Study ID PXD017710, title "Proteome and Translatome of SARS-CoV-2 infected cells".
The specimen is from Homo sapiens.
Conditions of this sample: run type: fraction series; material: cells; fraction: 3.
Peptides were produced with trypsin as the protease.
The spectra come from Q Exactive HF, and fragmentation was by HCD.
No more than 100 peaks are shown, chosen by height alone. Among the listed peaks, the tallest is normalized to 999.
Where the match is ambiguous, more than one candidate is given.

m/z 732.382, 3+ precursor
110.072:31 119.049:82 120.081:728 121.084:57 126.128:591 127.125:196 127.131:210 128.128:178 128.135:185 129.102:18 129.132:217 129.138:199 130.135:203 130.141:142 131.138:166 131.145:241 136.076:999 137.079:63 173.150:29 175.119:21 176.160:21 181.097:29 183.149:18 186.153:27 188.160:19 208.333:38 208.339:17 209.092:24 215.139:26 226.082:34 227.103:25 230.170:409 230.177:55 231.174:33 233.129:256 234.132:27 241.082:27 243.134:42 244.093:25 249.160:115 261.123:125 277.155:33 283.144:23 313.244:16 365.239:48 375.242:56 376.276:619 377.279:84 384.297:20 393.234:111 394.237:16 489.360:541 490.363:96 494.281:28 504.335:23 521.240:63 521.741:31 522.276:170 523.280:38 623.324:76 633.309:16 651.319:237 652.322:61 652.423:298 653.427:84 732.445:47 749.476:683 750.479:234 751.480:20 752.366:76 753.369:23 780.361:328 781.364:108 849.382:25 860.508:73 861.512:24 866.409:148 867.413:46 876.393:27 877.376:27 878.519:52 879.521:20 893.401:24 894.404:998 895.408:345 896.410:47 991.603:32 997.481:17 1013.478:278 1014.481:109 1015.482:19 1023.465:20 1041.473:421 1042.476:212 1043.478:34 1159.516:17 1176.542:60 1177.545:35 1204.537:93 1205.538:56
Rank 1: (+229.16)-YEEENFYLEPYLK(+229.16) - 99%
Modified residues: a TMT 6/10/11-plex tag on the N-terminus and a TMT 6/10/11-plex tag on K13
Calculated monoisotopic mass: 2194.1240 Da
Bonds covered: 12 of 12
Protein match: Cytochrome b-c1 complex subunit 7 (UQCRB, P14927)
Location: 84-96
Protein's organism: Homo sapiens
Stretches of unproven order: none
Peak annotations:
120.081	imm(F)
121.084	imm(F) iso1
126.128	reporter
127.125	reporter
127.131	reporter
128.128	reporter
128.135	reporter
129.132	reporter
129.138	reporter
130.135	reporter
130.141	reporter
131.138	reporter
131.145	reporter
136.076	imm(Y)
137.079	imm(Y) iso1
209.092	int. EP-H2O
215.139	int. LE-CO
226.082	int. EN-H2O
227.103	int. EP
230.170	tag ion
231.174	tag ion iso1
233.129	int. PY-CO
234.132	int. PY-CO iso1
243.134	int. LE
244.093	int. EN
249.160	int. YL-CO
261.123	int. PY
277.155	int. YL
365.239	a1+
375.242	y4++
376.276	y1+
377.279	y1+ iso1
393.234	b1+
394.237	b1+ iso1
489.360	y2+
490.363	y2+ iso1
494.281	a2+
522.276	b2+
523.280	b2+ iso1
623.324	a3+
633.309	b3-H2O+
651.319	b3+
652.322	b3+ iso1
652.423	y3+
653.427	y3+ iso1
749.476	y4+
750.479	y4+ iso1
751.480	y4+ iso2
752.366	a4+
753.369	a4+ iso1
780.361	b4+
781.364	b4+ iso1
860.508	y5-H2O+
861.512	y5-H2O+ iso1
866.409	a5+
867.413	a5+ iso1
876.393	b5-H2O+
877.376	b5-NH3+
878.519	y5+
879.521	y5+ iso1
894.404	b5+
895.408	b5+ iso1
896.410	b5+ iso2
991.603	y6+
1013.478	a6+
1014.481	a6+ iso1
1015.482	a6+ iso2
1023.465	b6-H2O+
1041.473	b6+
1042.476	b6+ iso1
1043.478	b6+ iso2
1176.542	a7+
1177.545	a7+ iso1
1204.537	b7+
1205.538	b7+ iso1